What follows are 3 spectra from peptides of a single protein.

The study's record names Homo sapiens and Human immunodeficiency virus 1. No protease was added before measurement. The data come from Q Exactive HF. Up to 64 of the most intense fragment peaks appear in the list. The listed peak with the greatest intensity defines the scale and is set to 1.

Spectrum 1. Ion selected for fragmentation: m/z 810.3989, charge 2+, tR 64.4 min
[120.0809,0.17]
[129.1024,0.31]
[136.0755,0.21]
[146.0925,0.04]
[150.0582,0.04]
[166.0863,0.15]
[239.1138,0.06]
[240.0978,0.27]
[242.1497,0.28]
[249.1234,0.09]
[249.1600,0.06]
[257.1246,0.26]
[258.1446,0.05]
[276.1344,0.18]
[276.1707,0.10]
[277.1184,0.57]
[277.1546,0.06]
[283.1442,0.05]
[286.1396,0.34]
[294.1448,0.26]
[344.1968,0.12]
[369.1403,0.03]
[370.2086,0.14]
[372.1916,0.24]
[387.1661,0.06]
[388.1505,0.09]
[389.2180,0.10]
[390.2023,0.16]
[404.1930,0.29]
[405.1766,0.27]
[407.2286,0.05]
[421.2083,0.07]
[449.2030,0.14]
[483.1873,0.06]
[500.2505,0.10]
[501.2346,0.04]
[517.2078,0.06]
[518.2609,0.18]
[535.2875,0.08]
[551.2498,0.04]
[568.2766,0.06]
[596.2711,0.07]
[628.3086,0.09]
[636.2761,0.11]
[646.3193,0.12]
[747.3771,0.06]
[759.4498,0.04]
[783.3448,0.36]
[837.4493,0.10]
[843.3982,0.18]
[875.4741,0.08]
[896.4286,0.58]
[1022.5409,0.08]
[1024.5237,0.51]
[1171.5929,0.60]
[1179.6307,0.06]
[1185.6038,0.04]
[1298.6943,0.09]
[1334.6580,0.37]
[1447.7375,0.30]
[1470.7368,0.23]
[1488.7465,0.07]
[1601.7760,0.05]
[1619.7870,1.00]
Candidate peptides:
1) GDIYFKLFRASGDM (confident, 99%)
Annotation:
  150.06 y1
  636.28 y6
  783.34 y7
  896.43 y8
  1024.52 y9
  1171.59 y10
  1334.66 y11
  1447.74 y12
  286.14 b3
  449.20 b4
  596.27 b5
  837.45 b7
  1298.69 b11
  1470.74 b13
  258.14 a3
  421.21 a4
  568.28 a5
  1619.79 parent
  120.08 imm F
  136.08 imm Y

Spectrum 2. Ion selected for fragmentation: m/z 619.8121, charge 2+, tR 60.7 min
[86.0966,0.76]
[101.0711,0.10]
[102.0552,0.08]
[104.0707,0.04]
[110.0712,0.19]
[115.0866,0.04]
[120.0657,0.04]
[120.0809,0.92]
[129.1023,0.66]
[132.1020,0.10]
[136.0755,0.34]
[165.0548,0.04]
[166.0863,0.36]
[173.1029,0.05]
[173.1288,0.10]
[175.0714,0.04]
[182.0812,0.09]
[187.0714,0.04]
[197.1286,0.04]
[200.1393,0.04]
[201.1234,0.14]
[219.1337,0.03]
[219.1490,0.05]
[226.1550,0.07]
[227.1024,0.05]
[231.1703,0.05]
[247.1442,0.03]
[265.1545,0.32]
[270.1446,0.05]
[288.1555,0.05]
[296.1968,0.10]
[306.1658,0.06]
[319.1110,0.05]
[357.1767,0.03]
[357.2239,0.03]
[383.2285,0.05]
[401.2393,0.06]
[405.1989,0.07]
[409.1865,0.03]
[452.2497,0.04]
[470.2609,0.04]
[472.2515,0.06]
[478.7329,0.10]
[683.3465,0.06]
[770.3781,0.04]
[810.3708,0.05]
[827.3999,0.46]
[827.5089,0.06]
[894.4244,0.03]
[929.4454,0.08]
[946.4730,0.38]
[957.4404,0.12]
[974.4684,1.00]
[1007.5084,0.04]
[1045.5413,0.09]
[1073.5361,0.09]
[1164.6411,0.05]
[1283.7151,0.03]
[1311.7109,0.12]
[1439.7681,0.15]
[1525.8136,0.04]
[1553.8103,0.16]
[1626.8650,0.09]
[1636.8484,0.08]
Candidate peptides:
1) SIRDPNSGFVF (confident, 99%)
Annotation:
  166.09 y1
  265.15 y2
  201.12 b2
  357.22 b3
  472.25 b4
  683.35 b6
  770.38 b7
  827.40 b8
  974.47 b9
  1073.54 b10
  247.14 y2-18
  810.37 b8-17
  405.20 b8-18^2+
  957.44 b9-17
  478.73 b9-18^2+
  173.13 a2
  946.47 a9
  1045.54 a10
  86.10 imm L/I
  120.08 imm F

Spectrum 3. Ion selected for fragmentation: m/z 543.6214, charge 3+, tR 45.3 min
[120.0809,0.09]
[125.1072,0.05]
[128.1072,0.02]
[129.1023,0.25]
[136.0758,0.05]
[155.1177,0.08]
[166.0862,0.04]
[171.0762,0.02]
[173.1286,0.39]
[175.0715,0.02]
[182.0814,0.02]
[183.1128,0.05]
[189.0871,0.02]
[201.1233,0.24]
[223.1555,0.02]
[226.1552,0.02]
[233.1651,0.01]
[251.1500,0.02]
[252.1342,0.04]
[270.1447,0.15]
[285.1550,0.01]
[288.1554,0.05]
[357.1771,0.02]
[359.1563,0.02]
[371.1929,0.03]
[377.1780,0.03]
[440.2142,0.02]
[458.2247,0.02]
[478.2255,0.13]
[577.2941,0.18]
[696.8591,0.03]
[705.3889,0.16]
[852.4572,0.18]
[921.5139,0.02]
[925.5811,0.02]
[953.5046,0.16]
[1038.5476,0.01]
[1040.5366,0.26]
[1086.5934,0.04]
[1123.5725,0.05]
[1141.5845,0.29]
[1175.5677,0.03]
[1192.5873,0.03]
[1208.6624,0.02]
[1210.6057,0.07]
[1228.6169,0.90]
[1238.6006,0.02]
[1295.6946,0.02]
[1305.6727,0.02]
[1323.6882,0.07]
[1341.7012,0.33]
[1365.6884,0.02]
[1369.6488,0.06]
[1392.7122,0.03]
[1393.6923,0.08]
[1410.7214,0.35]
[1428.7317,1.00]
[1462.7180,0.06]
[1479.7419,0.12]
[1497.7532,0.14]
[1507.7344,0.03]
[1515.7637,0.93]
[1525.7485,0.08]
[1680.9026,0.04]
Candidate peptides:
1) LSSLSTSTFKVTRDS (confident, 99%)
Annotation:
  377.18 y3
  478.23 y4
  577.29 y5
  705.39 y6
  852.46 y7
  953.50 y8
  1040.54 y9
  1141.58 y10
  1228.62 y11
  1341.70 y12
  1428.73 y13
  1515.76 y14
  201.12 b2
  288.16 b3
  1123.57 y10-18
  1210.61 y11-18
  1323.69 y12-18
  1410.72 y13-18
  1497.75 y14-18
  183.11 b2-18
  270.14 b3-18
  173.13 a2
  171.08 internal-ST-18
  175.07 internal-SS
  189.09 internal-ST
  120.08 imm F

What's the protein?
Cation-independent mannose-6-phosphate receptor (IGF2R, P11717, Homo sapiens).